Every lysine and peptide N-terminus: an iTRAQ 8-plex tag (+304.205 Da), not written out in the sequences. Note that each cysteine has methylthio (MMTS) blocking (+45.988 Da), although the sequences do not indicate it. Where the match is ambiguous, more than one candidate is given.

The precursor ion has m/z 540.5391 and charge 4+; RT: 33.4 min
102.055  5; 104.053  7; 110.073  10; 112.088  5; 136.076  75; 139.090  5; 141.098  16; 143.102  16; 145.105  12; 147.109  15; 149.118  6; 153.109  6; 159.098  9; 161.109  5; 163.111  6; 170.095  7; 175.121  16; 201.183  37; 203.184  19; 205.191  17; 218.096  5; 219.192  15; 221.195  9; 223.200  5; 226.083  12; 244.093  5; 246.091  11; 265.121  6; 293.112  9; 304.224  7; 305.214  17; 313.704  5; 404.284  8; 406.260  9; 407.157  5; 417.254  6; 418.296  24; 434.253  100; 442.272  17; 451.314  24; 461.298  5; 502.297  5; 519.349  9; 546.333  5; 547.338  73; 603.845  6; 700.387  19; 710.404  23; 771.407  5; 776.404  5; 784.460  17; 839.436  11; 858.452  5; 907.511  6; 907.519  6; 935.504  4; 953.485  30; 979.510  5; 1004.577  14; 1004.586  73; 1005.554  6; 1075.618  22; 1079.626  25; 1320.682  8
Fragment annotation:
  175.121 y1 +R
  907.519 y5
  1004.577 y6 +P
  1075.618 y7 +A
  1320.682 y9 +NM
  434.253 b1 +E
  547.338 b2 +I
  710.404 b3 +Y
  839.436 b4 +E
  953.485 b5 +N
  406.260 a1
  519.349 a2
  218.096 internal NM-CO
  226.083 internal EN-H2O
  244.093 internal EN
  246.091 internal NM
  293.112 internal YE
  407.157 internal YEN
  102.055 immonium E
  104.053 immonium M
  112.088 immonium R-NH3
  136.076 immonium Y
  305.214 whole tag
Likeliest peptide: EIYENMAPGENKR
Confidence: 0.99
PTMs: only the fixed ones; Monoisotopic mass: 2158.1302 Da; Error: -1.3 ppm; Share of listed intensity explained: 49%; Bond coverage: 9 of 12; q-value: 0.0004; Organism: Homo sapiens

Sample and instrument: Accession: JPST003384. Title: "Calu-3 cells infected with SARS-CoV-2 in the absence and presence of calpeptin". The sample derives from Homo sapiens. Recorded for this sample: strain: Calu-3; material: cells. Proteins were digested with trypsin. Spectrometer: TripleTOF 5600.